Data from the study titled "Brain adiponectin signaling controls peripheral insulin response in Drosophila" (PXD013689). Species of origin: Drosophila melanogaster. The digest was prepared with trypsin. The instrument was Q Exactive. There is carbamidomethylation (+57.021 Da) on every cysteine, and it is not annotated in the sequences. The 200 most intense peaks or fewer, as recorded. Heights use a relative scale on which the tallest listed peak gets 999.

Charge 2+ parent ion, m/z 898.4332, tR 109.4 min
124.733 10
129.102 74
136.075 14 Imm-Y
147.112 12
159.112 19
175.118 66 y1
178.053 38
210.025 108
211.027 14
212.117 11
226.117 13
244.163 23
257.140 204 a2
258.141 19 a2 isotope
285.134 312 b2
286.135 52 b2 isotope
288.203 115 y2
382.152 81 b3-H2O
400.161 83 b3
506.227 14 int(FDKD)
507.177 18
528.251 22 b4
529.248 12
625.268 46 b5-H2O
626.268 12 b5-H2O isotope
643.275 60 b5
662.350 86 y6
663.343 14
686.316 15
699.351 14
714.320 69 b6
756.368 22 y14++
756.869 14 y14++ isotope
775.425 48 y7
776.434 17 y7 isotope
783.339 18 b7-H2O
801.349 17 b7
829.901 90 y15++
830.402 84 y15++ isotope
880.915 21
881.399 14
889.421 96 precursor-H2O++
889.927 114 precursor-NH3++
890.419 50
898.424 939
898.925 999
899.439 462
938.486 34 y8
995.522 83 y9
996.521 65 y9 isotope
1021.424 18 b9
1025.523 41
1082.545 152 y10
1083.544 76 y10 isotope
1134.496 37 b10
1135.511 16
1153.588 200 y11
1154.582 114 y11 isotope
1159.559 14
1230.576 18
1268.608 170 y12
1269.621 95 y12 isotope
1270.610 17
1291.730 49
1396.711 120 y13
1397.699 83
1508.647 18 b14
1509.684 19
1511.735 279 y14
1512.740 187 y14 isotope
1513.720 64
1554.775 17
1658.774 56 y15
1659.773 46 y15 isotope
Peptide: HFDKDASGYISSAELR, 0.99
Mods: none
Formula: C78H118N22O27
Monoisotopic mass: 1794.8537 Da
Mass error: -1.0 ppm
Matched intensity: 52%
Backbone bonds with an ion: 12 of 15
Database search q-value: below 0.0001
Source protein: Myosin-2 essential light chain (Mlc-c, P54357)
Position in protein: 91-106
Order not fixed by the main ion series: S11-E14